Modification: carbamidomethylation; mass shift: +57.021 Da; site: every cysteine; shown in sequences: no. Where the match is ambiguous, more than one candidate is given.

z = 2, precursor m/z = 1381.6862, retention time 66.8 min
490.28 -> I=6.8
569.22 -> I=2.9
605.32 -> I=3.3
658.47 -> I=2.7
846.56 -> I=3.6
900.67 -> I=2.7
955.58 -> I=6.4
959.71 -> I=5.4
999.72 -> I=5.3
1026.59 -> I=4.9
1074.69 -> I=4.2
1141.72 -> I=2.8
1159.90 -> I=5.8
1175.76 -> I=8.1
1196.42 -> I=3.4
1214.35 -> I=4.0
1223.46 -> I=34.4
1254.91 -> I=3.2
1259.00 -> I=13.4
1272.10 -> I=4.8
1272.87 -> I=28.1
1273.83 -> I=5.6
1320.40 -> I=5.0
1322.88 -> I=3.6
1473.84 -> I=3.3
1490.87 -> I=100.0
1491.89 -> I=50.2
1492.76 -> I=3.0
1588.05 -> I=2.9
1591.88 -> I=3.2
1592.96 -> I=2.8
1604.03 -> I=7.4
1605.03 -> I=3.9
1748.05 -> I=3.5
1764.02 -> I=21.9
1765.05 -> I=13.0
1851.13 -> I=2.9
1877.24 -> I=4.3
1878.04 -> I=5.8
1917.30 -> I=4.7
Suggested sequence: FVAPSGVDLICIPAFTDIQIDGEER
How sure: 99%
Modifications: only the fixed ones
Formula: C123H192N30O40S
Precursor error: -2.0 ppm
Matched intensity: 89%
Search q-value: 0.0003
Protein: Stage V sporulation protein S (spoVS, P45693)
Residues: 52-76
Taxon: Bacillus subtilis
Measured neutral mass: 2761.358 Da
Order taken from the database: F1-V2, P4-V7, D8-L9, P13-A14, Q19-I20, G22-R25
Ions assigned: 490.28 [y4] | 605.32 [y5] | 658.47 [b7] | 846.56 [y7] | 959.71 [y8] | 999.72 [b10] | 1074.69 [y9] | 1141.72 [b11-H2O] | 1159.90 [b11] | 1175.76 [y10] | 1214.35 [y22-H2O 2+] | 1223.46 [y22 2+] | 1254.91 [b12-H2O] | 1259.00 [y23 2+] | 1272.87 [b12] | 1273.83 [b12 iso1] | 1322.88 [y11] | 1473.84 [y13-NH3] | 1490.87 [y13] | 1491.89 [y13 iso1] | 1588.05 [b15] | 1604.03 [y14] | 1605.03 [y14 iso1] | 1764.02 [y15] | 1765.05 [y15 iso1] | 1877.24 [y16] | 1878.04 [y16 iso1] | 1917.30 [b18]

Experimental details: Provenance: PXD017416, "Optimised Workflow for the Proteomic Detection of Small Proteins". Organism: Bacillus subtilis subsp. subtilis str. 168. Sample details: strain: 168 trp+; material: cells (intracellular proteins); extract: Arg-C digest; method: LTQ Orbitrap Elite, CID. Precursor fragmentation: CID. Low-resolution MS/MS; allow 0.5 m/z on fragment masses.